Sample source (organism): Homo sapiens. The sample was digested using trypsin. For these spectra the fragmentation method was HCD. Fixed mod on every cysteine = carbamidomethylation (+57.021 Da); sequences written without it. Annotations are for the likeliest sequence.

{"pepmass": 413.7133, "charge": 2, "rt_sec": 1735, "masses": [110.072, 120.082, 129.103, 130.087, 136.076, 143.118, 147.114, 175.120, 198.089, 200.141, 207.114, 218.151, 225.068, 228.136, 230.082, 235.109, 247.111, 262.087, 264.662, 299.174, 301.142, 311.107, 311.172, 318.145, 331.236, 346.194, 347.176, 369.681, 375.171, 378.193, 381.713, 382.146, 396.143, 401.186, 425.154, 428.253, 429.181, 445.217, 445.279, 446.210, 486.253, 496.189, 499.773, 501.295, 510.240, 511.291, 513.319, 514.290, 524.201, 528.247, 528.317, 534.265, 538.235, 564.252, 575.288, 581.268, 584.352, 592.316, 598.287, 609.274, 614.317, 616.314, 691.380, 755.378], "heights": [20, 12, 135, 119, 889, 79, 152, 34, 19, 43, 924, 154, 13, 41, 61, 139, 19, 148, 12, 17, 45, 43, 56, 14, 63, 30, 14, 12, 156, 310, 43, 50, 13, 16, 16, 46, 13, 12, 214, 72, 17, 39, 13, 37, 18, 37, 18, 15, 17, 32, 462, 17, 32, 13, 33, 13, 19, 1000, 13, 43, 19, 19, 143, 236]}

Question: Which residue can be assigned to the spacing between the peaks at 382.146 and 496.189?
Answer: The observed gap, 114.043, agrees with the residue mass of asparagine (N), 114.043.

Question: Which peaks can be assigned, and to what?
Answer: 147.114 [y1]; 218.151 [y2]; 331.236 [y3]; 445.279 [y4]; 592.316 [y5]; 755.378 [y6]; 378.193 [y6++]; 235.109 [b2]; 382.146 [b3]; 496.189 [b4]; 609.274 [b5]; 129.103 [y1-H2O]; 130.087 [y1-NH3]; 200.141 [y2-H2O]; 428.253 [y4-NH3]; 528.317 [y5-CH4SO]; 575.288 [y5-NH3]; 691.380 [y6-CH4SO]; 346.194 [y6-CH4SO++]; 369.681 [y6-NH3++]; 318.145 [b3-CH4SO]; 616.314 [b6-CH4SO]; 207.114 [a2]; 381.713 [precursor-CH4SO++]; 228.136 [int NL]; 262.087 [int M(+15.99)N]; 299.174 [int NLA]; 311.107 [int YM(+15.99)]; 375.171 [int M(+15.99)NL]; 425.154 [int YM(+15.99)N]; 446.210 [int M(+15.99)NLA]; 538.235 [int YM(+15.99)NL]; 136.076 [immonium Y]

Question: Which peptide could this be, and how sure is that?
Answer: AYM(+15.99)NLAK
ID confidence: 0.99

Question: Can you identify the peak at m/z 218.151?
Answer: That's y2 at m/z 218.151, in other words the last 2 residues (AK), charge 1+.

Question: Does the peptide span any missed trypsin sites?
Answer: None.